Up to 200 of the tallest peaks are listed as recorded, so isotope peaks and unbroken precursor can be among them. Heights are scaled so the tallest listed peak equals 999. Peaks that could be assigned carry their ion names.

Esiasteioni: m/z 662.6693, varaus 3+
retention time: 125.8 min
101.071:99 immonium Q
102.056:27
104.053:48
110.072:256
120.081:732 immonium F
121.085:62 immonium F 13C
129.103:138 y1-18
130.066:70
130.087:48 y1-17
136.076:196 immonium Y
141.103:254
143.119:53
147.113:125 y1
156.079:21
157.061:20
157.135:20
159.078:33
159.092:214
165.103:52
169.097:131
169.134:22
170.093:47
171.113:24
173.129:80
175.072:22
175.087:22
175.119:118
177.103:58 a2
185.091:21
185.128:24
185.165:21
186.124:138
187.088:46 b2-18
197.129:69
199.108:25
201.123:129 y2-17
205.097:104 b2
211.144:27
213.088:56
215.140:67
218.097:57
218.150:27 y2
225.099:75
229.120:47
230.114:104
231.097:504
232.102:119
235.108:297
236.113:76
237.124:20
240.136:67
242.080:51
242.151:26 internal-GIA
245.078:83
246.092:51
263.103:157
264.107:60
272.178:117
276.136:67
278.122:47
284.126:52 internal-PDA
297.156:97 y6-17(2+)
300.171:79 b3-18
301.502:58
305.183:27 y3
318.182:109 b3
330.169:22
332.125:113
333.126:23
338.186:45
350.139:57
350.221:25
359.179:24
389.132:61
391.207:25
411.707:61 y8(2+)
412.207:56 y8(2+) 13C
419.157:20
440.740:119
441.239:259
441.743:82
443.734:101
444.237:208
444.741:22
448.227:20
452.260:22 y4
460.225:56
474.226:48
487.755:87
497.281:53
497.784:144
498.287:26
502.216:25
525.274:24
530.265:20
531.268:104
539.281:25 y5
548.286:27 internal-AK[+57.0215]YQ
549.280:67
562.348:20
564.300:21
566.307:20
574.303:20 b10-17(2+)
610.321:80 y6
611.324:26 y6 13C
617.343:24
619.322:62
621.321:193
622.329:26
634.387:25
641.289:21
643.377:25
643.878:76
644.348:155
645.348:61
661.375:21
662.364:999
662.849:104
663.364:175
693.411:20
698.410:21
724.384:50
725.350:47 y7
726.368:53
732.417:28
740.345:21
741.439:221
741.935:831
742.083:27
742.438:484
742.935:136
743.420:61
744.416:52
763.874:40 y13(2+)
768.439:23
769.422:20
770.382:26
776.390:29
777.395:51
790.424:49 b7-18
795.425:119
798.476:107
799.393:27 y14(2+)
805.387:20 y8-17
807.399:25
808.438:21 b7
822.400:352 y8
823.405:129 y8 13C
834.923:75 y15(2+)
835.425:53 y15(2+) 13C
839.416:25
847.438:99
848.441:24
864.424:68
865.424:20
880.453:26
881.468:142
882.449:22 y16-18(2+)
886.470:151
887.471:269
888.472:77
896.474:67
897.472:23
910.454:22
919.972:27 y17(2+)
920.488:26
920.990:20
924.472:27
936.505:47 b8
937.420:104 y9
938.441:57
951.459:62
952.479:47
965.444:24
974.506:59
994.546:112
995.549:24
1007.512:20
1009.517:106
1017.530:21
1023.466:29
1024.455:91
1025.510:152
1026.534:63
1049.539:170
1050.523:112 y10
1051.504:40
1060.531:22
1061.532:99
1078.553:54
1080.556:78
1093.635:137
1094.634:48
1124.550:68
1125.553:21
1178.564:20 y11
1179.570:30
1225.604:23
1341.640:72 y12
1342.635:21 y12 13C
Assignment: FGIAAK[+57.0215]YQIDPDASFSAK
ID confidence: leaning

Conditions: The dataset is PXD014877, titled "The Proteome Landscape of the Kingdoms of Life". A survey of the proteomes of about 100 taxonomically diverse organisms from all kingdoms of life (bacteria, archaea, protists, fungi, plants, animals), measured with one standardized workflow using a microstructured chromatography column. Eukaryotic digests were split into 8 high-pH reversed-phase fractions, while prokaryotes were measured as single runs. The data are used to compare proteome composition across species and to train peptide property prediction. Sample conditions: organism: Gallus gallus; fraction: high-pH fraction 7. Cleavage enzyme: trypsin. Instrument: Q Exactive; fragmentation: HCD.